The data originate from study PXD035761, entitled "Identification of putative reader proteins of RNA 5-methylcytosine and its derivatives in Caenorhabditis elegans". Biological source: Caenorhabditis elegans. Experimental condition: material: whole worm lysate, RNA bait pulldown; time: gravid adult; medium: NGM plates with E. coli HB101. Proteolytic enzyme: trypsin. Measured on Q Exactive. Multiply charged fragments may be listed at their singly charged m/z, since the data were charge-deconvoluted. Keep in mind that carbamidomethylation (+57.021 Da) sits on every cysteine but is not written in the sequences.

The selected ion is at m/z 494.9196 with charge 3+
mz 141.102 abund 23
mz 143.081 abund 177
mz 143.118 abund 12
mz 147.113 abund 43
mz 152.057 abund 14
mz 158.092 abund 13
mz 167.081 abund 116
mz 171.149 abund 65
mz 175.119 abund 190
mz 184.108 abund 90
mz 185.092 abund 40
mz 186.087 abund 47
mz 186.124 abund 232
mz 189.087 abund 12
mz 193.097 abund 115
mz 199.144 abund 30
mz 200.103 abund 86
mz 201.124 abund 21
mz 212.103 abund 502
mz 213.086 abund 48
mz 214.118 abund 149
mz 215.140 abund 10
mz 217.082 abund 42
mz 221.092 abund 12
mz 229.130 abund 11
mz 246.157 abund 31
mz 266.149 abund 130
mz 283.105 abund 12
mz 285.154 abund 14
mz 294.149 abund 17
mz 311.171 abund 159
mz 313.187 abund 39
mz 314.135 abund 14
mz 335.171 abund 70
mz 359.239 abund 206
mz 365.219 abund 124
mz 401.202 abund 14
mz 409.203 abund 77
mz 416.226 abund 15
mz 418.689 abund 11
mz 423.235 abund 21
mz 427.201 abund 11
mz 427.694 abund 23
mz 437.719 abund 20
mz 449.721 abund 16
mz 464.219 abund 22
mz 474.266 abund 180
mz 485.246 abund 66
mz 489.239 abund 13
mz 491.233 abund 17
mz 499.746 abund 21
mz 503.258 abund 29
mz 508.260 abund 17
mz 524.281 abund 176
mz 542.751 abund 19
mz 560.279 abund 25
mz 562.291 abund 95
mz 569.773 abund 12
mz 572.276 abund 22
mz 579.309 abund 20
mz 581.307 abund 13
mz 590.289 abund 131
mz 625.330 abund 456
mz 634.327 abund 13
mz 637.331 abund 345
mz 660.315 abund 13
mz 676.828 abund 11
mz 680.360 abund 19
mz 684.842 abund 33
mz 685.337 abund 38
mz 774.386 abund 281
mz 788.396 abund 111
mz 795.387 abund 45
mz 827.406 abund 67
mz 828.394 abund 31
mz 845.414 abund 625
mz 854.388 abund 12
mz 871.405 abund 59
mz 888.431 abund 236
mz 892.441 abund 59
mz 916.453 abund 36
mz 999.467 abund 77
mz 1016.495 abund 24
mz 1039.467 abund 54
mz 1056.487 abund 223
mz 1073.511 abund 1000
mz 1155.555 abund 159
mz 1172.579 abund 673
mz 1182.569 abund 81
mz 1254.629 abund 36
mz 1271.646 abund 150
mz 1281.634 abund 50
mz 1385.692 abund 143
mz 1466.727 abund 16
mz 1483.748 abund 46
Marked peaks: 175.12 y1; 246.16 y2; 359.24 y3; 474.27 y4; 637.33 y5; 774.39 y6; 888.43 y7; 1016.50 y8; 1073.51 y9; 1172.58 y10; 1271.65 y11; 1385.69 y12; 212.10 b2; 311.17 b3; 158.09 y1-NH3; 229.13 y2-NH3; 871.41 y7-NH3; 999.47 y8-NH3; 499.75 y8-H2O(2+); 1056.49 y9-NH3; 1155.56 y10-NH3; 1254.63 y11-NH3; 684.84 y12-NH3(2+); 184.11 a2; 489.24 precursor-NH3(3+); 171.15 internal VV-CO; 186.09 internal GQ; 186.12 internal NV-CO; 199.14 internal VV; 214.12 internal NV; 285.15 internal VGQ; 313.19 internal NVV; 685.34 y12-NH3(2+) iso1
Sequence: PNVVGQNHYDIAR
How sure: 99%
Also possible: none close
Mods: none | Chemical formula: C64H99N21O20 | Error: -0.4 ppm | Cleavages seen: 12 of 12 | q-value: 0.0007 | Protein: ATP synthase subunit beta, mitochondrial (atp-2, P46561) | Location: 419-431 | Organism: Caenorhabditis elegans | Neutral mass: 1481.737 Da | Cleavage: one end was not made by the enzyme